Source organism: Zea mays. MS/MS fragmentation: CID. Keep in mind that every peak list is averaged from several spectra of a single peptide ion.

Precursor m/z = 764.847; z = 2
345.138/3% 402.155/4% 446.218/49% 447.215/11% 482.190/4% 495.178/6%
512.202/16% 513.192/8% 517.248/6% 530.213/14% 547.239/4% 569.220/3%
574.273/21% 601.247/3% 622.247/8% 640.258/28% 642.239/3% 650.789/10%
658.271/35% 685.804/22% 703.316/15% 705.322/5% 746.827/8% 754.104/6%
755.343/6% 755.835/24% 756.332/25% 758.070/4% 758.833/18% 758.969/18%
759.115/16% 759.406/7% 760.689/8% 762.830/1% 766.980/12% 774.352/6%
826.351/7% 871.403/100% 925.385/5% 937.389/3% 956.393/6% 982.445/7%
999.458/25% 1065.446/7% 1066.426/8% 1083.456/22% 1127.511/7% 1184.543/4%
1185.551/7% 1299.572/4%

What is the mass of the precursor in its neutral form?
In daltons, 1527.679, from (m/z − 1.00728) × 2.

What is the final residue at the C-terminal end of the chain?
Lysine, symbol K.

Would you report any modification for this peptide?
Yep: deamidation on N4.

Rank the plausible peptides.
GTAN(+0.98)GQQPAEGAPSDK
Probability: 99%
Alternatives: nothing close

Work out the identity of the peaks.
345.138 → b4
402.155 → b5
446.218 → y4
447.215 → y4 iso1
512.202 → b6-H2O
513.192 → b6-NH3
517.248 → y5
530.213 → b6
574.273 → y6
640.258 → b7-H2O
658.271 → b7
685.804 → y14^2+
703.316 → y7
755.835 → precursor-H2O^2+
756.332 → precursor-NH3^2+
774.352 → y8
826.351 → b9
871.403 → y9
937.389 → b10-H2O
982.445 → y10-NH3
999.458 → y10
1065.446 → b12-H2O
1066.426 → b12-NH3
1083.456 → b12
1127.511 → y11
1184.543 → y12
1299.572 → y13

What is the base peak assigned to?
The ion y9 gives the peak at m/z 871.403; it corresponds to the last 9 residues (PAEGAPSDK), charge 1+.

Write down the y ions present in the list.
y4, y5, y6, y7, y8, y9, y10, y11, y12, y13 and y14.

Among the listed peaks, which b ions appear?
b4, b5, b6, b7, b9 and b12.

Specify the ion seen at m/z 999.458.
What appears at m/z 999.458 is y10, namely the last 10 residues (QPAEGAPSDK), charge 1+.